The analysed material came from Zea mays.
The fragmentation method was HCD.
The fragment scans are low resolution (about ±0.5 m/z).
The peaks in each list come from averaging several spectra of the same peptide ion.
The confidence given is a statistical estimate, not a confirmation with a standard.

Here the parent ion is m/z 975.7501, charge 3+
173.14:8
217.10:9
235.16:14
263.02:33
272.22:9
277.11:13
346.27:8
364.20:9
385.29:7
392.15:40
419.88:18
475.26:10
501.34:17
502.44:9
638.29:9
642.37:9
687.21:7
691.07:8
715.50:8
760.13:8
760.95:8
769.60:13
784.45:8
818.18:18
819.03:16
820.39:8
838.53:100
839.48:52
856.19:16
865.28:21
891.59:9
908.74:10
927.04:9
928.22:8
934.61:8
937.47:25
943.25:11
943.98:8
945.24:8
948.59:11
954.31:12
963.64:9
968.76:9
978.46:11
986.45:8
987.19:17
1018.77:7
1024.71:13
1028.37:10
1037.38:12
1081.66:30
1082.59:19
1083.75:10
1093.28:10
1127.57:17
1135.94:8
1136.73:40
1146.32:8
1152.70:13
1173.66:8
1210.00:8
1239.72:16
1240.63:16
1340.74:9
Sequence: FDEM[Oxidation]SETSSS[Phospho]HGGHTSAGSVPVQELPR
Estimated confidence: low
Alternatives: FDEM[Oxidation]SETSS[Phospho]SHGGHTSAGSVPVQELPR, very low; FDEM[Oxidation]SETS[Phospho]SSHGGHTSAGSVPVQELPR, very low
The doubt is over which residue is modified.
Marked peaks, taking the likeliest candidate: {"a(2)": 235.16, "b(2)": 263.02, "y(2)": 272.22, "a(3)": 364.20, "y(3)": 385.29, "b(3)": 392.15, "y(5)": 642.37, "b(14)-H2O 2+": 784.45, "y(7)-H2O": 820.39, "y(7)": 838.53, "y(7) isotope": 839.48, "y(17) 2+": 865.28, "y(26) 3+": 927.04, "y(8)": 937.47, "y(18) 2+": 948.59, "y(9)": 1024.71, "y(10)": 1081.66, "y(10) isotope": 1082.59, "b(21) 2+ or b(22)-H3PO4 2+": 1093.28, "y(11)": 1152.70, "y(12)": 1239.72, "y(13)": 1340.74}